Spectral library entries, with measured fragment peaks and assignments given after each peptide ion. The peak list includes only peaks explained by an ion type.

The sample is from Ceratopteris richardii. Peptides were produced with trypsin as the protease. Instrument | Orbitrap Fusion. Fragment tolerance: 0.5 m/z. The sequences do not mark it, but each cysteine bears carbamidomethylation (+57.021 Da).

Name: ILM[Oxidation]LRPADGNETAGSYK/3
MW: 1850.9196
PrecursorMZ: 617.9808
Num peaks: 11
374.2 7 b(3)
525.3 7 y(5)
549.4 8 b(10)^2+
580.6 14 y(16)^3+
596.5 11 y(12)-H2O^2+
605.0 11 b(11)-H2O^2+ or y(12)^2+
626.3 11 y(6)
643.3 8 b(5)
683.3 9 y(13)^2+
740.0 43 y(14)^2+
813.6 100 y(15)^2+
Posterior probability: 0.99